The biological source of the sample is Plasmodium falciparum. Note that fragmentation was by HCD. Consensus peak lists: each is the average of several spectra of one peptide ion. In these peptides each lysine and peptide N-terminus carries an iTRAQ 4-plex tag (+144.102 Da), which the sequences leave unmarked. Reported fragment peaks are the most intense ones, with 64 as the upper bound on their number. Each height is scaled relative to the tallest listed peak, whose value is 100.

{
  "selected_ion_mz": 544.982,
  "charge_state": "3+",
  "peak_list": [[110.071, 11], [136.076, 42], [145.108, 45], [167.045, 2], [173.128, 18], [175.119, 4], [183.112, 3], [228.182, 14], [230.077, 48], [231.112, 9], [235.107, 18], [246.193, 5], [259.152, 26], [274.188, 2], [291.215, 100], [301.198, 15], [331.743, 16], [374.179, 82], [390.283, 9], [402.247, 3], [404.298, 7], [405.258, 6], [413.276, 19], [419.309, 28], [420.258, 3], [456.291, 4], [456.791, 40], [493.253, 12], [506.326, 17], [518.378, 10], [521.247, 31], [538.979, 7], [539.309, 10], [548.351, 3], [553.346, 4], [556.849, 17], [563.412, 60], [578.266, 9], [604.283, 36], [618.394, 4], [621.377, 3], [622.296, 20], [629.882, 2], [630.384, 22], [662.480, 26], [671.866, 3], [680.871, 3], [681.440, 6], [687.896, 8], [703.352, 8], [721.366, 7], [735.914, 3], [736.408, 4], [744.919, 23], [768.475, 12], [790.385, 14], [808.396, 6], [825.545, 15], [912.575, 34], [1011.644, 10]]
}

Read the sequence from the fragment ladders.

The neutral mass is 1631.924 Da for the 3+ precursor at m/z 544.982.

Reading the y ions from the C-terminus, with water plus a proton (19.018) as the start:
y1 291.215: +272.197 = K(+144.10)
y2 563.412: +272.197 = K(+144.10)
y3 662.480: +99.068 = V
y4 825.545: +163.065 = Y
y5 912.575: +87.030 = S
y6 1011.644: +99.069 = V
From: last y ion; to: whole peptide (MH+); difference: 621.29 = a gap (residues unknown)

b series read N-terminus first; origin at a proton (1.007):
b1 259.152: +258.145 = N with the terminal +144.10
b2 374.179: +115.027 = D
b3 521.247: +147.068 = F
b4 622.296: +101.049 = T
b5 721.366: +99.070 = V
b6 808.396: +87.030 = S

Matched to NDFTVSYVKK, 1631.925 Da calc.

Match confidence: 99%
Explained peaks: 291.215: y1, 374.179: b2, 563.412: y2, 145.108: intact tag, 136.076: imm(Y), 456.791: y5²⁺, 604.283: b4-H2O, 912.575: y5, 521.247: b3, 662.480: y3, 259.152: b1, 630.384: y8²⁺, 622.296: b4, 413.276: y4²⁺, 506.326: y6²⁺, 556.849: y7²⁺, 331.743: y3²⁺, 825.545: y4, 790.385: b6-H2O, 493.253: a3, 1011.644: y6, 539.309: precursor-NH3³⁺, 687.896: y9²⁺, 703.352: b5-H2O, 538.979: precursor-H2O³⁺, 721.366: b5, 808.396: b6, 621.377: y8-H2O²⁺, 671.866: b9²⁺, 274.188: y1-NH3